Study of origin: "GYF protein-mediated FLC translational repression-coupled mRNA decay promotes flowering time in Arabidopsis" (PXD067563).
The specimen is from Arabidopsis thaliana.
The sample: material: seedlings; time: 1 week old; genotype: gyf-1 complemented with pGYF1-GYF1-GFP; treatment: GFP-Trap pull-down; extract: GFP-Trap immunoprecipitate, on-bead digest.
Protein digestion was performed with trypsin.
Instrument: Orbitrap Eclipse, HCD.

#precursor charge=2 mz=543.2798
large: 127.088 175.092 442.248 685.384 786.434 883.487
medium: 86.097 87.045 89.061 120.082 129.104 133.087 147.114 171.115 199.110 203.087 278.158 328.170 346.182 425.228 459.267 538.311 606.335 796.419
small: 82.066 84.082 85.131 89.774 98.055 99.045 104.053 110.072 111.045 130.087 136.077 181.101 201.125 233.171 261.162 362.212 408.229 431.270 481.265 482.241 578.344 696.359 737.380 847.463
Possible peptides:
1) AMPTFIFMK (very strong)
Modified residues: none
Chemical formula: C52H80N10O11S2
Error: +0.1 ppm
Matched intensity: 70%
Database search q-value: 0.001
From protein: Thioredoxin H3 (TRX3, Q42403)
Residues: 80-88
Organism: Arabidopsis thaliana
Measured neutral mass: 1084.545 Da
Stretches of unproven order: A1-M2
Peaks accounted for: {"imm. K-NH3": 84.082, "imm. L/I": 86.097, "imm. M": 104.053, "imm. F": 120.082, "y1-H2O": 129.104, "y1-NH3": 130.087, "y1": 147.114, "internal PT-CO": 171.115, "a2": 175.092, "internal PT-H2O": 181.101, "internal PT": 199.110, "b2": 203.087, "internal FI": 261.162, "y2": 278.158, "internal PTF-H2O": 328.170, "internal PTF": 346.182, "internal TFI": 362.212, "y3": 425.228, "y7++": 442.248, "internal PTFI": 459.267, "y4": 538.311, "internal PTFIF": 606.335, "y5": 685.384, "internal PTFIFM": 737.380, "y6": 786.434, "y7": 883.487}